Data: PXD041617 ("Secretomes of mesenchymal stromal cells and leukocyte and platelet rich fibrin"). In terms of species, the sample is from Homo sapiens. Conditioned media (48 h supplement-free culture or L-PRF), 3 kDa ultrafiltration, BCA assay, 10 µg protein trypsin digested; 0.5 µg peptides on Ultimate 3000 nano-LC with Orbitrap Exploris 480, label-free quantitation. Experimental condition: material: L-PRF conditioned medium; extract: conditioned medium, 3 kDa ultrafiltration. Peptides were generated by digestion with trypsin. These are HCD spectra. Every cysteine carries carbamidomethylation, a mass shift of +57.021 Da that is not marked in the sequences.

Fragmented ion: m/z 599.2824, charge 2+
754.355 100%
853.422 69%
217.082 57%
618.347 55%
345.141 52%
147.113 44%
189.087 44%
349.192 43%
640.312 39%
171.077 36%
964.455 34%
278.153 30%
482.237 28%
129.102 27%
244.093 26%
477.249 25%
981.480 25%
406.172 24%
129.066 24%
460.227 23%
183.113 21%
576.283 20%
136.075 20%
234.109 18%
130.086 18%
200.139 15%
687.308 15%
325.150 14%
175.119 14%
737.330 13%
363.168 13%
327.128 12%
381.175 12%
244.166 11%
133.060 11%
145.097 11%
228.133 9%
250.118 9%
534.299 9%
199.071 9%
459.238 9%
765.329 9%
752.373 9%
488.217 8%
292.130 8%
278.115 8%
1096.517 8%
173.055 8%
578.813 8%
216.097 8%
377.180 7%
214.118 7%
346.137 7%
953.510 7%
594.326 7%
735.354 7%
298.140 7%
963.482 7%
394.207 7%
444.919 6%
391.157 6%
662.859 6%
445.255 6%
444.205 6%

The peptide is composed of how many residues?
10 residues in total.

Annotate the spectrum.
m/z 147.113: y1 +K
m/z 278.153: y2 +M
m/z 349.192: y3 +A
m/z 477.249: y4 +Q
m/z 640.312: y5 +Y
m/z 754.355: y6 +N
m/z 853.422: y7 +V
m/z 981.480: y8 +Q
m/z 1096.517: y9 +D
m/z 217.082: b2 +TD
m/z 345.141: b3 +Q
m/z 444.205: b4 +V
m/z 129.102: y1-H2O
m/z 130.086: y1-NH3
m/z 459.238: y4-H2O
m/z 460.227: y4-NH3
m/z 737.330: y6-NH3
m/z 964.455: y8-NH3
m/z 199.071: b2-H2O
m/z 327.128: b3-H2O
m/z 189.087: a2
m/z 200.139: int. QV-CO
m/z 214.118: int. VN
m/z 216.097: int. DQ-CO
m/z 228.133: int. QV
m/z 244.093: int. DQ
m/z 250.118: int. NY-CO
m/z 278.115: int. NY
m/z 292.130: int. YQ
m/z 363.168: int. YQA
m/z 377.180: int. VNY
m/z 406.172: int. NYQ
m/z 136.075: imm(Y)

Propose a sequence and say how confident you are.
  TDQVNYQAMK | 99%

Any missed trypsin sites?
The peptide contains none.

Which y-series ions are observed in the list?
y1, y2, y3, y4, y5, y6, y7, y8 and y9.